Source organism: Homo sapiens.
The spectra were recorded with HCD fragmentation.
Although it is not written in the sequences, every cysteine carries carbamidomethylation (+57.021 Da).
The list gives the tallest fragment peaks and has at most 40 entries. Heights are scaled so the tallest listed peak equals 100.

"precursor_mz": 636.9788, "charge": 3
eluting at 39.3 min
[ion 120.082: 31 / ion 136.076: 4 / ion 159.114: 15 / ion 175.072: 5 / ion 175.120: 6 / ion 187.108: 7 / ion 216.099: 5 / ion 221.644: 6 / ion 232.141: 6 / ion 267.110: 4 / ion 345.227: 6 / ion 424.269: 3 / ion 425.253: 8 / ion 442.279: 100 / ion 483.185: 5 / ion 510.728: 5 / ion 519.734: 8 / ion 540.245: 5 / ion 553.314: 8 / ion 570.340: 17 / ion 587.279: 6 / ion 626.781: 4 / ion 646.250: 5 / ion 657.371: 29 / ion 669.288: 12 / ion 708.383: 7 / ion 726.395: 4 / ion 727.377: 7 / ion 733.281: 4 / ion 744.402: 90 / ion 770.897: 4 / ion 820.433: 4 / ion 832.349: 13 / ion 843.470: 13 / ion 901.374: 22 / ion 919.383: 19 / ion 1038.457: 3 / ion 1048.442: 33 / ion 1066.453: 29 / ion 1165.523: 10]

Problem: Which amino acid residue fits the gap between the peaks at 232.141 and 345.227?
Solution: The peaks are 113.086 apart, matching leucine or isoleucine (L/I) with residue mass 113.084.

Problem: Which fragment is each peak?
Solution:
* 120.082 = imm(F)
* 136.076 = imm(Y)
* 159.114 = a2
* 175.072 = internal-SS
* 175.120 = y1
* 187.108 = b2
* 216.099 = internal-SQ
* 221.644 = y4(2+)
* 232.141 = y2
* 267.110 = internal-EH
* 345.227 = y3
* 424.269 = y4-18
* 425.253 = y4-17
* 442.279 = y4
* 483.185 = internal-SEHE
* 540.245 = b5
* 553.314 = y5-17
* 570.340 = y5
* 626.781 = b11(2+)
* 657.371 = y6
* 669.288 = b6
* 726.395 = y7-18
* 727.377 = y7-17
* 744.402 = y7
* 832.349 = b7
* 843.470 = y8
* 901.374 = b8-18
* 919.383 = b8
* 1038.457 = a9
* 1048.442 = b9-18
* 1066.453 = b9
* 1165.523 = b10

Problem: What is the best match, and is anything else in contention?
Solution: SVSEHEYSFVSSQPLGR
ID confidence: confident

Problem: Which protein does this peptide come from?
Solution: Deoxyribonuclease-1-like 2 (DNASE1L2, Q92874), residues 78 to 94.

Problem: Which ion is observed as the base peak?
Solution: That peak, m/z 442.279, is y4: the last 4 residues (PLGR), charge 1+.